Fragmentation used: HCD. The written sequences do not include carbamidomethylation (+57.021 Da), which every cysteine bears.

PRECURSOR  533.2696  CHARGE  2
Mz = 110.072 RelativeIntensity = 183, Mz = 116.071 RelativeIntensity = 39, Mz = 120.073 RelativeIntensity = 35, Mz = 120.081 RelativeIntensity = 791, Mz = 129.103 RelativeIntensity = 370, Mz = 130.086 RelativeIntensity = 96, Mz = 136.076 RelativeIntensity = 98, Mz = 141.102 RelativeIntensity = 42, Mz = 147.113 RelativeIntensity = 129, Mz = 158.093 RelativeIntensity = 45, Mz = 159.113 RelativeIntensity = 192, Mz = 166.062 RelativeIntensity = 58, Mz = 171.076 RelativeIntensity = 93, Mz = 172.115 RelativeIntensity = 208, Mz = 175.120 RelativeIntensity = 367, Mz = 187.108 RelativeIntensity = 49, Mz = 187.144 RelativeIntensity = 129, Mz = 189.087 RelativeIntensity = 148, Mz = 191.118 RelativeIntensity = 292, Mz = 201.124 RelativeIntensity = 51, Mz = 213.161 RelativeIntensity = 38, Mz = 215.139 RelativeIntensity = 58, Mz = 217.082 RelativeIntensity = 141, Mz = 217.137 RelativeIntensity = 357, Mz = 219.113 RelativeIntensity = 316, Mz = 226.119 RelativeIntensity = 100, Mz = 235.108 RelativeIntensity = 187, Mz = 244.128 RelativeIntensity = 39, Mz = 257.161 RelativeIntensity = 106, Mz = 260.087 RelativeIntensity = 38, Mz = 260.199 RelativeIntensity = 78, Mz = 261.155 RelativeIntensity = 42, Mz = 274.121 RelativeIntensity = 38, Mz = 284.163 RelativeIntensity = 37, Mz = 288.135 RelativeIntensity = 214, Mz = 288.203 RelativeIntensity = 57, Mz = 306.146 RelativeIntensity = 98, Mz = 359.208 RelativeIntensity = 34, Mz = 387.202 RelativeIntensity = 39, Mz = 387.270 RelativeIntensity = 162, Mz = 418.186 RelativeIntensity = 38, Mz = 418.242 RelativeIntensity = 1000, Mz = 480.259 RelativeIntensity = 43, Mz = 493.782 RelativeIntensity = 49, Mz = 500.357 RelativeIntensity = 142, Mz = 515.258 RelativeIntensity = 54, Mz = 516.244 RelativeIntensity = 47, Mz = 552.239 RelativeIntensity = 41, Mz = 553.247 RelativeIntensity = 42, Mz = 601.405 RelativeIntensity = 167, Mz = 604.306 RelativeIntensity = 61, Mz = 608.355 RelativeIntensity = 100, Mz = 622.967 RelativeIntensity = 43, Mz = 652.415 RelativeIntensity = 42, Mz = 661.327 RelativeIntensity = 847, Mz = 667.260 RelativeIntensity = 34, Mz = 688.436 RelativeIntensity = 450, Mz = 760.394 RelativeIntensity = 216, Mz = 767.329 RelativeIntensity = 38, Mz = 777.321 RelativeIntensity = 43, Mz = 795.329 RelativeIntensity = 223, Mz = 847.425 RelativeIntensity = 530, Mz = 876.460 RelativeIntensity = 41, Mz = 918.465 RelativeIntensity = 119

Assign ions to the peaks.
y1 175.12, y4 418.24, y6 604.31, y7 661.33, y8 760.39, y9 847.43, y10 918.47, b2 219.11, b3 306.15, y1-NH3 158.09, y2-NH3 257.16, y5-NH3 516.24, b3-H2O 288.14, b4-H2O 387.20, b6-H2O 515.26, a2 191.12, internal SV-CO 159.11, internal SV 187.11, internal SVG-H2O 226.12, internal SVG 244.13, internal DGS 260.09, imm F 120.08

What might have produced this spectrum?
1. FASVGADGSVR - 0.99